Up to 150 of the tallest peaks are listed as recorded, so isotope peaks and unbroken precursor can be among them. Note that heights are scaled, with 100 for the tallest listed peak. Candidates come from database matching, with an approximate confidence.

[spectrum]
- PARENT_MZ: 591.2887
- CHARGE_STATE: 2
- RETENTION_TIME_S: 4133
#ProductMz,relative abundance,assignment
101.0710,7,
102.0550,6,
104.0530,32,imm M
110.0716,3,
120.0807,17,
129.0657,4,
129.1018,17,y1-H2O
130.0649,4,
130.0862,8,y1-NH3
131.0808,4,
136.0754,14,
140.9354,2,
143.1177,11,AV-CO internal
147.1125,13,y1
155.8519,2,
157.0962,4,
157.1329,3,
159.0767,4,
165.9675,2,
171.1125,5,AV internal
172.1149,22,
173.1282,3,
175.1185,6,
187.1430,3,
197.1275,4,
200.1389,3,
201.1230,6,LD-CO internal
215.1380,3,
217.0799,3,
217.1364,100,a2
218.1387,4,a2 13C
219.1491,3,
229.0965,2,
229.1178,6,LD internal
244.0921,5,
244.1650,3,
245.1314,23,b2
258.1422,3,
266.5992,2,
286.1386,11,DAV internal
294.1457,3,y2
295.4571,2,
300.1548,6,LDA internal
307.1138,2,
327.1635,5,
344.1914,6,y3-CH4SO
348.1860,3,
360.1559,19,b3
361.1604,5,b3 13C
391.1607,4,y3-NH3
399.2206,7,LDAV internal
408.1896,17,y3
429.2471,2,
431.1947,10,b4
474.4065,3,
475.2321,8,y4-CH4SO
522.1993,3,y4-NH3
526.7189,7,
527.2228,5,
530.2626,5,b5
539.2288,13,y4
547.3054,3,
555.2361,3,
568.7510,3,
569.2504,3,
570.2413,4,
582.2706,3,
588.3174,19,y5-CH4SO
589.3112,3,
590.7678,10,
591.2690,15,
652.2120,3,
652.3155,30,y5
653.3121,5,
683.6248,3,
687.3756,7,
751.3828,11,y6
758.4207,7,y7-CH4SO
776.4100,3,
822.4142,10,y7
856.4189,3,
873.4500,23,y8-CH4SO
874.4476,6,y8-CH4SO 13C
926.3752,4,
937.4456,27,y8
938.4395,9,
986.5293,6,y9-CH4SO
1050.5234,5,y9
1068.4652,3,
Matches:
* MLDAVLMNM[+15.9949]K, 99%
Modified residues: oxidation on M9; Molecular formula: C49H88N12O15S3; Calculated monoisotopic mass: 1180.5654 Da; Error: -2.2 ppm; Cleavages seen: 9 of 9; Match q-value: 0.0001; Neutral mass: 1180.563 Da; Order taken from the database: none

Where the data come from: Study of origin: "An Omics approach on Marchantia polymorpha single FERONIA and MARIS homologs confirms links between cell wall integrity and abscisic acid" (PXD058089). organism=Marchantia polymorpha. The study compares Marchantia polymorpha knock-down mutants of the FERONIA homolog (Mpfer-1) and the MARIS homolog (Mpmri-1) with wild-type Tak-1 and Tak-2 by transcriptomics and proteomics. It asks how these cell wall integrity components regulate defense and abscisic acid responses. Sample conditions: run type: fraction series; material: thallus with rhizoids; pooled conditions: Tak-1, Tak-2, Mpfer-1, Mpmri-1; extract: strong cation exchange fractionation; fraction: SCX fraction 5. The protease used was trypsin. The instrument in this experiment was Q Exactive Plus; ions were fragmented by HCD.